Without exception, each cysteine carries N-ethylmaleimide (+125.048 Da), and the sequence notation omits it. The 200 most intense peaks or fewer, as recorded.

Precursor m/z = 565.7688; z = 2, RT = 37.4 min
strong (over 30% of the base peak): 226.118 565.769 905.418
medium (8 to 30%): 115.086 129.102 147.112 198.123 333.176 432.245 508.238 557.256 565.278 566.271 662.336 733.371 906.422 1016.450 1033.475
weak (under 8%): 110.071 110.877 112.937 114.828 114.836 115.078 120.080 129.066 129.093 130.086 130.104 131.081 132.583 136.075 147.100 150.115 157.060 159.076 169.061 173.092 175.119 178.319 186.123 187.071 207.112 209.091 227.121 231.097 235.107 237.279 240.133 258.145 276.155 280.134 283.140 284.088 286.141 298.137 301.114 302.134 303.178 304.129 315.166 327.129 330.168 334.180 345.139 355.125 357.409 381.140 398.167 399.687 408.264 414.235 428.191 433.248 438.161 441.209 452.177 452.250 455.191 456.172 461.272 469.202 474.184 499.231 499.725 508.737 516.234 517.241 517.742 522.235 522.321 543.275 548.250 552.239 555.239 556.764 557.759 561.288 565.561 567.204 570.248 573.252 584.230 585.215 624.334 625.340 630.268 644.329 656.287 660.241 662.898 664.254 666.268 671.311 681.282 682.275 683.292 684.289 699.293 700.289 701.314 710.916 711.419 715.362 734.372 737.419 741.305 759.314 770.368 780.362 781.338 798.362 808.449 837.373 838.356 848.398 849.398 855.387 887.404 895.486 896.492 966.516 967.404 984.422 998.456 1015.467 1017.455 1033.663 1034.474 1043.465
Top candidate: PQGDATEVGEK
Chance of being right: 0.99
Molecular formula: C46H75N13O20
Theoretical neutral mass: 1129.5251 Da
Mass error: -1.8 ppm
Bond coverage: 10 of 10
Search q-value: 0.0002
Observed mass: 1129.523 Da
Specificity: one end was not made by the enzyme
Order not fixed by the main ion series: none
Ion assignments: 129.102 is y1-H2O, 130.086 is y1-NH3, 130.104 is y1-H2O M+1, 147.112 is y1, 159.076 is DA-CO internal, 173.092 is AT internal, 187.071 is DA internal, 198.123 is a2, 209.091 is b2-NH3, 226.118 is b2, 227.121 is b2 M+1, 231.097 is TE internal, 258.145 is y2-H2O, 276.155 is y2, 283.140 is b3, 286.141 is EVG internal, 301.114 is QGD internal, 302.134 is ATE internal, 315.166 is y3-H2O, 330.168 is TEV internal, 333.176 is y3, 334.180 is y3 M+1, 345.139 is GDAT internal, 381.140 is b4-NH3, 398.167 is b4, 414.235 is y4-H2O, 432.245 is y4, 433.248 is y4 M+1, 441.209 is a5, 452.177 is b5-NH3, 469.202 is b5, 508.238 is y10-H2O++, 508.737 is y10-H2O++ M+1, 517.241 is y10++, 517.742 is y10++ M+1, 543.275 is y5-H2O, 552.239 is b6-H2O, 556.764 is precursor-H2O++, 557.256 is precursor-NH3++, 557.759 is precursor-NH3++ M+1, 561.288 is y5, 565.769 is precursor++, 566.271 is precursor++ M+1, 570.248 is b6, 644.329 is y6-H2O, 662.336 is y6, 681.282 is b7-H2O, 699.293 is b7, 715.362 is y7-H2O, 733.371 is y7, 734.372 is y7 M+1, 770.368 is a8, 781.338 is b8-NH3, 798.362 is b8, 837.373 is b9-H2O, 838.356 is b9-NH3, 848.398 is y8, 849.398 is y8 M+1, 855.387 is b9, 887.404 is y9-H2O, 905.418 is y9, 906.422 is y9 M+1, 967.404 is b10-NH3, 984.422 is b10, 1015.467 is y10-H2O, 1016.450 is y10-NH3, 1017.455 is y10-NH3 M+1, 1033.475 is y10, 1034.474 is y10 M+1

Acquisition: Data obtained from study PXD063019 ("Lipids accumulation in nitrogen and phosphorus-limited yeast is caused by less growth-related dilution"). Species in the dataset: Yarrowia lipolytica and Rhodotorula toruloides. Recorded for this sample: strain: IFO0880; material: cells; method: label-free data-dependent acquisition, Orbitrap Fusion Lumos. Cleaved with trypsin. How were the ions fragmented? By HCD.